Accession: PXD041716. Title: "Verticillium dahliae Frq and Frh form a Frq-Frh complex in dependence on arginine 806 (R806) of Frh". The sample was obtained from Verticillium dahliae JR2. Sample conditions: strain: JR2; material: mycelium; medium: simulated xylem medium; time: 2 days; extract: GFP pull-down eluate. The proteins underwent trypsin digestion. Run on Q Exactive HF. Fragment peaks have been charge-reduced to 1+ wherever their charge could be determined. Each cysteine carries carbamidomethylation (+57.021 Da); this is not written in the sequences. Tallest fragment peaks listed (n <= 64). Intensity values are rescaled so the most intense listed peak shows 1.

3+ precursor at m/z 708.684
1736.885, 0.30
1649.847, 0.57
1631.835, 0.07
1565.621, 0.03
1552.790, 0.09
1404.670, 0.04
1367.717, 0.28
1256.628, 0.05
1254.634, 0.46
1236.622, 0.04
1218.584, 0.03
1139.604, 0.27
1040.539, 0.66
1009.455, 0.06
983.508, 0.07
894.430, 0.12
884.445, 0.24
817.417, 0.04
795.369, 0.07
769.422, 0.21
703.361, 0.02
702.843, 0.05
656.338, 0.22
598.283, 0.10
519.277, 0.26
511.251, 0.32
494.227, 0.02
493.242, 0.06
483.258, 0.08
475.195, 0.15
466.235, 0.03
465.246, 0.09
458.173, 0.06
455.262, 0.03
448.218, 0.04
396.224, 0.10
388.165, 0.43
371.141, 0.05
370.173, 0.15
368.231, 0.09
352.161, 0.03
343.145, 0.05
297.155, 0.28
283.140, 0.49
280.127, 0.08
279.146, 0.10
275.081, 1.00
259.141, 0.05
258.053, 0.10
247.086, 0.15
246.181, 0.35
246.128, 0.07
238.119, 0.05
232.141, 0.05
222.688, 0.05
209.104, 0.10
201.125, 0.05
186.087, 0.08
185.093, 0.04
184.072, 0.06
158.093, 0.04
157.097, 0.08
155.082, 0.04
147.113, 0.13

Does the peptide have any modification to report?
No, none.

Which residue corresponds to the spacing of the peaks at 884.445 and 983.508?
It works out to 99.063, which fits valine (V) (residue mass 99.068).

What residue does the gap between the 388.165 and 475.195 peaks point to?
The observed gap, 87.030, agrees with the residue mass of serine (S), 87.032.

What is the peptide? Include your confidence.
NCISPGQIDVGVDLHGTDVK (high, 99%)

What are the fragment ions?
147.113: y1, 155.082: internal-PG, 157.097: internal-VG, 158.093: internal-GQ-CO, 185.093: internal-SP, 186.087: internal-GQ, 201.125: internal-IS, 246.181: y2, 247.086: a2, 258.053: b2-NH3, 275.081: b2, 283.140: internal-PGQ, 370.173: internal-SPGQ, 371.141: b3-NH3, 388.165: b3, 396.224: internal-PGQI, 458.173: b4-NH3, 465.246: internal-VDLH, 475.195: b4, 483.258: y9-H2O 2+, 511.251: internal-PGQID, 519.277: y5, 656.338: y6, 769.422: y7, 884.445: y8, 983.508: y9, 1040.539: y10, 1139.604: y11, 1236.622: y12-H2O, 1254.634: y12, 1367.717: y13, 1552.790: y15, 1631.835: y16-H2O, 1649.847: y16, 1736.885: y17

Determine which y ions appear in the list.
y1, y2, y5, y6, y7, y8, y9, y10, y11, y12, y13, y15, y16 and y17.

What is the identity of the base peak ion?
m/z 275.081 represents b2, namely the first 2 residues (NC), charge 1+.